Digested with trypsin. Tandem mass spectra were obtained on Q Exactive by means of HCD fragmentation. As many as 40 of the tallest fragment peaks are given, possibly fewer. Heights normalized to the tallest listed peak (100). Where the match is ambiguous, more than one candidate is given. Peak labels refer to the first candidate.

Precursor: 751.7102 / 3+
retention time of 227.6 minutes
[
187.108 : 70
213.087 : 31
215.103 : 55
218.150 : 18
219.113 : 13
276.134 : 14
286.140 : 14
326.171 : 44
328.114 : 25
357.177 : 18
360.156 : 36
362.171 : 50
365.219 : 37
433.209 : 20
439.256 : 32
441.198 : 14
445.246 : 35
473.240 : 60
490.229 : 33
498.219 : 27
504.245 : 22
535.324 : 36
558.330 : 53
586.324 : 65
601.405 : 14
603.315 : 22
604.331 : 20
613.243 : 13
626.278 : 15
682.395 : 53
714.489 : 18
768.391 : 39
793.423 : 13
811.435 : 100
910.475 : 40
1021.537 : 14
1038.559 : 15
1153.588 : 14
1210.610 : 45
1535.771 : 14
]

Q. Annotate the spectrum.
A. 218.150 is y_2 +AK; 365.219 is y_3 +F; 535.324 is y_5 +GL; 682.395 is y_6 +F; 811.435 is y_7 +E; 1038.559 is y_9 +QV; 1153.588 is y_10 +D; 1210.610 is y_11 +G; 1535.771 is y_14 +PDL; 768.391 is y_14++; 215.103 is b_2 +DV; 362.171 is b_3 +F; 433.209 is b_4 +A; 490.229 is b_5 +G; 603.315 is b_6 +I; 793.423 is y_7-H2O; 1021.537 is y_9-NH3; 187.108 is a_2; 213.087 is int(DP); 219.113 is int(FA); 276.134 is int(FAG); 286.140 is int(GID); 326.171 is int(IDP); 328.114 is int(DPD); 357.177 is int(QVE); 441.198 is int(IDPD); 498.219 is int(PDLGD); 504.245 is int(QVEF); 626.278 is int(PDLGDQ)

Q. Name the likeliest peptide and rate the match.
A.
#1 DVFAGIDPDLGDQVEFGLFAK - secure, 99%

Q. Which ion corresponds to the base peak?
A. m/z 811.435 corresponds to y_7, i.e. the last 7 residues (EFGLFAK), charge 1+.

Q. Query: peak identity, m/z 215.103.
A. The ion b_2 gives the peak at m/z 215.103; it corresponds to the first 2 residues (DV), charge 1+.